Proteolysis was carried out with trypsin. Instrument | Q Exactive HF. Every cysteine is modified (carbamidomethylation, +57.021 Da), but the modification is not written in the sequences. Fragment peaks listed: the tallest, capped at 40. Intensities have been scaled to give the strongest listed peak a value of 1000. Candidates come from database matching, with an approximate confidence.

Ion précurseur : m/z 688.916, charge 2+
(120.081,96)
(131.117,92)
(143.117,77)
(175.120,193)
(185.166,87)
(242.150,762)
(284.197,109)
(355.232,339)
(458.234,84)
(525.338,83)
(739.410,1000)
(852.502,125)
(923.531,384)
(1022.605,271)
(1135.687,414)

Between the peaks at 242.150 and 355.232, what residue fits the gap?
For a gap of 113.082, the match is leucine or isoleucine (L/I), with residue mass 113.084.

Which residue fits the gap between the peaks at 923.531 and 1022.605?
Gap of 99.074 observed, consistent with residue mass 99.068 for valine (V).

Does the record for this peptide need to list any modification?
No reportable modification.

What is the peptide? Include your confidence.
IQLVALPLAPADR
Confidence in the match: 99%
Also possible: -

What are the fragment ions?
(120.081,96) [?]
(131.117,92) [?]
(143.117,77) [?]
(175.120,193) [y1]
(185.166,87) [?]
(242.150,762) [b2]
(284.197,109) [int(LVA)]
(355.232,339) [b3]
(458.234,84) [y4]
(525.338,83) [b5]
(739.410,1000) [y7]
(852.502,125) [y8]
(923.531,384) [y9]
(1022.605,271) [y10]
(1135.687,414) [y11]

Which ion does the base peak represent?
The identity of the m/z 739.410 peak is y7: the last 7 residues (PLAPADR), charge 1+.

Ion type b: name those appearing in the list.
b2, b3 and b5.

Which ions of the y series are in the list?
y1, y4, y7, y8, y9, y10 and y11.

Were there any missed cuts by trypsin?
Count: 0.